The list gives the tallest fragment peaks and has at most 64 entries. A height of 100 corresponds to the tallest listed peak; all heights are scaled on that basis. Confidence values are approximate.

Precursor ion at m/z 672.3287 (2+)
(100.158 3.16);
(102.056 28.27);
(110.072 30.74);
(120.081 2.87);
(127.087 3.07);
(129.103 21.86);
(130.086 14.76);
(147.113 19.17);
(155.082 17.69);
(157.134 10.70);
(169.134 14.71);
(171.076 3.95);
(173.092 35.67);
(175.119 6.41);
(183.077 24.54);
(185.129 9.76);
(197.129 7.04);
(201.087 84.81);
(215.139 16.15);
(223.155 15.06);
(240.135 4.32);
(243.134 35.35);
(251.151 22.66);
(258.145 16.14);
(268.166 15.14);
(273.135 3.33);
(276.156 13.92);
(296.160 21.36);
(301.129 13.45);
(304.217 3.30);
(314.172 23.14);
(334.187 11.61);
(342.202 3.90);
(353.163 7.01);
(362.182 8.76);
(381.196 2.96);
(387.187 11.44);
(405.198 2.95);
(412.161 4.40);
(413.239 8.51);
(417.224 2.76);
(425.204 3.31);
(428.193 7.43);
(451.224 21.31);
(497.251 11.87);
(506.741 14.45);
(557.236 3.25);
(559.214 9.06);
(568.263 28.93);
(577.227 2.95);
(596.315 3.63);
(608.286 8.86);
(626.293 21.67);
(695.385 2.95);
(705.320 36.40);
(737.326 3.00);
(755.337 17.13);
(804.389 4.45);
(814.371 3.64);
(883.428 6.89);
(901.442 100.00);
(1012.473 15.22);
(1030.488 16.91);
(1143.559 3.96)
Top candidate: EALEPVHYEEK - 99%
Elemental formula: C60H90N14O21; Calculated mass: 1342.6405 Da; Source protein: Amine oxidase [flavin-containing] B (MAOB, P27338); Position in protein: 376-386; Species: Homo sapiens; Termini: one end was not made by the enzyme
Peak assignments:
147.11	y1
276.16	y2
405.20	y3
568.26	y4
705.32	y5
353.16	y5^2
804.39	y6
901.44	y7
451.22	y7^2
1030.49	y8
1143.56	y9
201.09	b2
314.17	b3
129.10	y1-H2O
130.09	y1-NH3
258.15	y2-H2O
387.19	y3-H2O
883.43	y7-H2O
1012.47	y8-H2O
506.74	y8-H2O^2
183.08	b2-H2O
296.16	b3-H2O
425.20	b4-H2O
102.06	a1
173.09	a2
157.13	int AL-CO
169.13	int PV-CO
185.13	int AL
197.13	int PV
215.14	int LE-CO
243.13	int LE
273.14	int HY-CO
301.13	int HY
334.19	int PVH
497.25	int PVHY
559.21	int HYEE
626.29	int PVHYE
755.34	int PVHYEE
110.07	imm. H

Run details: Sample from Homo sapiens. Cleaved with trypsin. MS2 spectra: HCD, acquired on Q Exactive HF.